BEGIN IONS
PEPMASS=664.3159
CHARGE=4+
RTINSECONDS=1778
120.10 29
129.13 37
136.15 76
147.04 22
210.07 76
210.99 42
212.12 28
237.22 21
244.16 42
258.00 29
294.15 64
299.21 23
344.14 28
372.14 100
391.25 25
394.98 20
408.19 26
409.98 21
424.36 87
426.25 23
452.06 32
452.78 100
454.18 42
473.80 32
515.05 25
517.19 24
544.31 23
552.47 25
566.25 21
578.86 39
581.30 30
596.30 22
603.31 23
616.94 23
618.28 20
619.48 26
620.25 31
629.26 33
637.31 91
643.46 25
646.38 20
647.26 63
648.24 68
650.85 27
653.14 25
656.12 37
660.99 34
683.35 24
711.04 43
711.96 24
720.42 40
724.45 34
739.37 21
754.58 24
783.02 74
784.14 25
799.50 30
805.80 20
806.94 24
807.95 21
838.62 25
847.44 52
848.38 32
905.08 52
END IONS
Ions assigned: 147.04 -> y1, 244.16 -> y2, 739.37 -> y6, 629.26 -> y11^2, 711.04 -> y12^2, 754.58 -> y13^2, 783.02 -> y14^2, 847.44 -> y15^2, 905.08 -> y16^2, 683.35 -> b6, 618.28 -> b11^2, 129.13 -> y1-H2O, 566.25 -> b5-H2O, 136.15 -> imm. Y
Assignment: IQKVDVYDEGSYTCSVQTQHEPK
Est. probability: 99%
Also possible: nothing close
Calculated monoisotopic mass: 2653.2330 Da; Precursor error: +0.6 ppm; Matched intensity: 23%; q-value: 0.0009; Measured neutral mass: 2653.234 Da; Order taken from the database: I1-V6, T13-Q17, T18-E21

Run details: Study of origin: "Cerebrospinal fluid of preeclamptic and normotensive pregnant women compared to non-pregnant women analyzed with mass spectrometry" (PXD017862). Organism(s): Homo sapiens. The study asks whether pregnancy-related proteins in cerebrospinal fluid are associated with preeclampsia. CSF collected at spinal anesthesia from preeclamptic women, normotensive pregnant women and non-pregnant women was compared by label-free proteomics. Recorded for this sample: material: cerebrospinal fluid; clinical group: non-pregnant. Proteolytic enzyme: trypsin. Mass spectrometer: Orbitrap Fusion Lumos. Fragmentation method: HCD. MS2 resolution: low (0.5 m/z tolerance).